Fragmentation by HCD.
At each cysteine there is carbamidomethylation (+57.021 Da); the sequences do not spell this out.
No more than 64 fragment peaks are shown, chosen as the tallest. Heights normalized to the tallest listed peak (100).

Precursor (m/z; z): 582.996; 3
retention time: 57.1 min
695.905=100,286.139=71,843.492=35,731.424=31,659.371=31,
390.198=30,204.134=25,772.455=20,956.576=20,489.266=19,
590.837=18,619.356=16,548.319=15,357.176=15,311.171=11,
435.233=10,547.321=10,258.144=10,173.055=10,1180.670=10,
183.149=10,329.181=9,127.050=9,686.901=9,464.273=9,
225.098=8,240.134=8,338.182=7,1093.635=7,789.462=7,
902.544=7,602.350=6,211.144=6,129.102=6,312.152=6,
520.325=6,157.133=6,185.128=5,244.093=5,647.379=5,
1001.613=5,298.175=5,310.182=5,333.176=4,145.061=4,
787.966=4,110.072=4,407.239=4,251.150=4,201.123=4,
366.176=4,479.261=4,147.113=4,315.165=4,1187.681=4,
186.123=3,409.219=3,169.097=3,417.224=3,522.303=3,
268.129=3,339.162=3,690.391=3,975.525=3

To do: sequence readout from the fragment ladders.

The 3+ precursor ion, m/z 582.996, has neutral mass 1745.966 Da.

y-ion ladder, read starting at the C-terminus, from H2O plus a proton (19.018):
y1 147.113: +128.095 = K
y2 204.134: +57.021 = G
y3 333.176: +129.042 = E
y4 390.198: +57.022 = G
y5 489.266: +99.068 = V
y6 602.350: +113.084 = L/I
y7 659.371: +57.021 = G
y8 772.455: +113.084 = L/I
y9 843.492: +71.037 = A
y10 956.576: +113.084 = L/I
y11 1093.635: +137.059 = H
y12 1180.670: +87.035 = S
Delta mass, final y ion to intact peptide (MH+): 566.30 = an unresolved gap

From a start of one proton (1.007), the b ions read from the N-terminal end:
b2 173.055: +172.048 = possibly D + G
b3 286.139: +113.084 = L/I
b4 357.176: +71.037 = A
b? 975.525: +618.349 = an unresolved gap

The complement of y 1180.670 lies 210.13 from b 357.176: possibly L/I + P

Result: <gap 172.048>LA<gap 210.13>SHLALGLVGEGK, incomplete where a mass is shown. Any L could be I.

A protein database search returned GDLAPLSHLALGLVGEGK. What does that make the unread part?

172.048 Da is GD, whose residues add up to 172.048.
210.13 Da is PL, whose residues add up to 210.137.
Its calculated mass is 1745.968 Da, and the precursor gives 1745.966.

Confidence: 99%
Peak identities:
immonium H	110.072
y1-H2O	129.102
a2	145.061
y1	147.113
internal LA-CO	157.133
internal AP	169.097
b2	173.055
internal PL-CO	183.149
internal LA	185.128
y2-H2O	186.123
internal LS	201.123
y2	204.134
internal PL	211.144
internal SH	225.098
internal GEG	244.093
internal HL	251.150
a3	258.144
b3-H2O	268.129
b3	286.139
internal PLS	298.175
y3-H2O	315.165
a4	329.181
y3	333.176
internal LSH	338.182
b4-H2O	339.162
b4	357.176
y4	390.198
internal SHLA	409.219
internal PLSH	435.233
b10-H2O²⁺	479.261
y5	489.266
y11²⁺	547.321
internal PLSHL	548.319
y12²⁺	590.837
y6	602.350
internal PLSHLA	619.356
y13²⁺	647.379
y7	659.371
y14-H2O²⁺	686.901
y14²⁺	695.905
y15²⁺	731.424
y8	772.455
y16²⁺	787.966
y9	843.492
y10	956.576
b10	975.525
y11	1093.635
y12	1180.670